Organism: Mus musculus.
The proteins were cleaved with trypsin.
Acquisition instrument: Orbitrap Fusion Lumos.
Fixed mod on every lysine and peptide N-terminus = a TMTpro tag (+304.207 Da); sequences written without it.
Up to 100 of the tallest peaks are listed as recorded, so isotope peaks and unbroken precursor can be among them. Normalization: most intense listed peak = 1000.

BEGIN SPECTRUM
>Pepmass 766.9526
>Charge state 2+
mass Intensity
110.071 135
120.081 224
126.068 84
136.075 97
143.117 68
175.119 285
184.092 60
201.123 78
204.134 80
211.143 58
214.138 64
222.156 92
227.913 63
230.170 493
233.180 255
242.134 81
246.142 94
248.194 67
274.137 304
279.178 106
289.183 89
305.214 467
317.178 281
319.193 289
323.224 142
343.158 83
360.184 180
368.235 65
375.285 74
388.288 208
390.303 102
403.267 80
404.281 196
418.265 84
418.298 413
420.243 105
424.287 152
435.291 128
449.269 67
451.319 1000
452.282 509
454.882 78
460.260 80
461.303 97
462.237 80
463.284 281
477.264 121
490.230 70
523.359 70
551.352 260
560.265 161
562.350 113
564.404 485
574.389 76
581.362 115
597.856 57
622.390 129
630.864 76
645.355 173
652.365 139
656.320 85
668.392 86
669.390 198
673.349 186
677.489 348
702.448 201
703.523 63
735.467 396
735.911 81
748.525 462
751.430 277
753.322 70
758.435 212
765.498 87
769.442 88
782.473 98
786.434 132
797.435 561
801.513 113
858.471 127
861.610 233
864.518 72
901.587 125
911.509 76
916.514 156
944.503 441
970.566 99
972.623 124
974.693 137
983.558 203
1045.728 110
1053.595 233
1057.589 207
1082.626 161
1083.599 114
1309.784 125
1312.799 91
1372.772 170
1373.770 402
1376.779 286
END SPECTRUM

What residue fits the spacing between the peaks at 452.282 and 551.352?
gap=99.070; residue=valine (V); residue mass=99.068

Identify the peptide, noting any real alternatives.
FVAELW[Dioxidation]K 90%

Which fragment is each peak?
* 451.319 = y1
* 669.390 = y2
* 782.473 = y3
* 911.509 = y4
* 452.282 = b1
* 551.352 = b2
* 622.390 = b3
* 751.430 = b4
* 864.518 = b5
* 652.365 = y2-NH3
* 424.287 = a1
* 523.359 = a2
* 758.435 = prec-NH3++
* 120.081 = immonium F
* 305.214 = intact tag

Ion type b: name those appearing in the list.
b1, b2, b3, b4 and b5.

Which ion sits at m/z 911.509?
Ion y4 is the peak at m/z 911.509: the last 4 residues (ELWK), charge 1+.

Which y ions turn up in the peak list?
y1, y2, y3 and y4.

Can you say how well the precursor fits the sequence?
Error +0.7 ppm vs. calculated m/z 766.9521.